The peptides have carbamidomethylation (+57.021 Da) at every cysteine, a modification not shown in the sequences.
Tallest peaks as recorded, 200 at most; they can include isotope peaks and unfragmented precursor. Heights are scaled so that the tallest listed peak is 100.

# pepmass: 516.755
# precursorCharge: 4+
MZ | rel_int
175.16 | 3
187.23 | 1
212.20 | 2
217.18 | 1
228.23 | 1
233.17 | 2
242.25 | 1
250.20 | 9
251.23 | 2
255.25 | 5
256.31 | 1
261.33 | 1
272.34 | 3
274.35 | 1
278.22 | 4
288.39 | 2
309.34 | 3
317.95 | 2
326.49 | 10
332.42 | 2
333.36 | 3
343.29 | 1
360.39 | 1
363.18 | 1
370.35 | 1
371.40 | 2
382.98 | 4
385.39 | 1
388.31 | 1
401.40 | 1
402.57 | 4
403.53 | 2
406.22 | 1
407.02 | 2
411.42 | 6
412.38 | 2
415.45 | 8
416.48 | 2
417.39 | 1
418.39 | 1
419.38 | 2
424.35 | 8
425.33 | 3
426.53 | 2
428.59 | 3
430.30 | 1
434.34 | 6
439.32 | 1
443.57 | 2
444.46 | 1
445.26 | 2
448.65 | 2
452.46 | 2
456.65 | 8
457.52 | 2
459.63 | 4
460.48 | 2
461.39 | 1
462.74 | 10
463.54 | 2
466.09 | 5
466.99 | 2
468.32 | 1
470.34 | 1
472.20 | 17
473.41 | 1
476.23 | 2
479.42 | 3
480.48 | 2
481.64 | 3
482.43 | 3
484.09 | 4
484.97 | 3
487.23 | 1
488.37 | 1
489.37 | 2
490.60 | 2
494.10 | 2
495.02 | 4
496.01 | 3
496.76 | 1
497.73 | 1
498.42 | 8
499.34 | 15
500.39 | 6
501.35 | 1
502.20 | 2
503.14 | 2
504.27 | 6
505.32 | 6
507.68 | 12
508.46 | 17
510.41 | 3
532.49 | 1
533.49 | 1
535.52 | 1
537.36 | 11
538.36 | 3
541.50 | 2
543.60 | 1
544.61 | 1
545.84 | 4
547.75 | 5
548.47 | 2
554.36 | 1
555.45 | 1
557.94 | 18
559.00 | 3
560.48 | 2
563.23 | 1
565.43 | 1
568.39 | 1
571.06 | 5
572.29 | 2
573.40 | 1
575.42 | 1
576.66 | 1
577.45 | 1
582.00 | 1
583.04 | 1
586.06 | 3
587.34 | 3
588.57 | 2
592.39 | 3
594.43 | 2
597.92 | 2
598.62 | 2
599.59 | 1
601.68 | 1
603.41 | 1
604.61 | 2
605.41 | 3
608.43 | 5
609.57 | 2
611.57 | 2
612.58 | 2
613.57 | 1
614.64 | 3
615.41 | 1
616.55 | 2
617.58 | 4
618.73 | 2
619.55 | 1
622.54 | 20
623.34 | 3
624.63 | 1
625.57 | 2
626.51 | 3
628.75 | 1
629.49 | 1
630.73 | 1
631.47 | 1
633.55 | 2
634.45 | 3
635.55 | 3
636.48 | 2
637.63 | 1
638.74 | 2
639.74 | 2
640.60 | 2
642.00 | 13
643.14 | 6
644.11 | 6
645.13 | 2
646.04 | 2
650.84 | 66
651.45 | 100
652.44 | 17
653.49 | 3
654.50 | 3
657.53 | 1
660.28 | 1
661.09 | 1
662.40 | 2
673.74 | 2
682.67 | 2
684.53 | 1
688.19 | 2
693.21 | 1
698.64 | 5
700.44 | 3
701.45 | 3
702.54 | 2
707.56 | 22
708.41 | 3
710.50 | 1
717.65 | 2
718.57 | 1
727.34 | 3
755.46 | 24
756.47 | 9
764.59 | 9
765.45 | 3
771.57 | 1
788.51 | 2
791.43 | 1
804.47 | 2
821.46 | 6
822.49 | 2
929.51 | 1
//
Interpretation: TIDKHAGEDFEGINLNYK - high
Modifications: none | Molecular formula: C91H138N24O31 | Calculated mass: 2062.9960 Da | Matched intensity: 41% | Backbone bonds with an ion: 6 of 17 | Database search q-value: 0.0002 | Precursor neutral mass: 2062.991 Da
Assigned peaks: y5 651.45 | b12++ 650.84 | b14-H2O++ 755.46 | b13++ 707.56 | b11++ 622.54 | b10++ 557.94 | y5 iso1 652.44 | b13+++ 472.20 | b12-H2O++ 642.00 | y4 537.36 | y5++ 326.49 | y6 or b14++ 764.59 | y3 424.35 | y4 iso1 538.36

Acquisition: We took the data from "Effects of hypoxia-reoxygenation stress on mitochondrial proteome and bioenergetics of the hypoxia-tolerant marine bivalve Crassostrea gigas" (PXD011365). Origin (species): Magallana gigas. Sample details: material: gill mitochondria; extract: phosphoprotein-enriched mitochondrial proteins. Peptides were produced with trypsin as the protease. Fragments were measured at unit resolution, so match them within 0.5 m/z.